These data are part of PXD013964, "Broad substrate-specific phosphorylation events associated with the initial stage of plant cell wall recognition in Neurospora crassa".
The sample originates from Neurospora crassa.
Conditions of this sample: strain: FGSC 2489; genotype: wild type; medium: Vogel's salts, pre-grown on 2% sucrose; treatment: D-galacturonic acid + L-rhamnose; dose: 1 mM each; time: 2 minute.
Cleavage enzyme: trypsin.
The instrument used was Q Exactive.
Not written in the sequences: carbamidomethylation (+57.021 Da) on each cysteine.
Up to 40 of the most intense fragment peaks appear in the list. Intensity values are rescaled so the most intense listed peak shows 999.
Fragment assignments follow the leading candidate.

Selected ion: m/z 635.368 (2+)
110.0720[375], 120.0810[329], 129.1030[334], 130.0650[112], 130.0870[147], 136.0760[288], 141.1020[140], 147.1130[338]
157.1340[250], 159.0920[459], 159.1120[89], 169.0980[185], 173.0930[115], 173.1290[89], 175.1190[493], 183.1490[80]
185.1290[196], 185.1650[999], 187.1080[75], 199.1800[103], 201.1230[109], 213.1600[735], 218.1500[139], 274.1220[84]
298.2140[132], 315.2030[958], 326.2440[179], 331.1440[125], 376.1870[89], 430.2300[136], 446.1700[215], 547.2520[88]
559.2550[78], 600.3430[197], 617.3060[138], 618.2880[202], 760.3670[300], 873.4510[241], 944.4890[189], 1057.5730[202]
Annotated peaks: y1-H2O = 129.10; y1-NH3 = 130.09; PA-CO internal = 141.10; y1 = 147.11; LA-CO internal = 157.13; PA internal = 169.10; LA internal = 185.13; a2 = 185.17; y2-NH3 = 201.12; b2 = 213.16; y2 = 218.15; LC internal = 274.12; ILA internal = 298.21; y3 = 315.20; b3 = 326.24; LCG internal = 331.14; y4 = 430.23; CGLD internal = 446.17; y7 = 760.37; y8 = 873.45; y9 = 944.49; y10 = 1057.57
Leading candidate: VILALCGLDPAK (confidence 99%)
Molecular formula: C57H100N14O16S; Monoisotopic mass: 1268.7162 Da; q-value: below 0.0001; Protein: Triacylglycerol lipase (NCU06693, Q1K744); Protein positions: 241-252; Species: Neurospora crassa; Precursor neutral mass: 1268.721 Da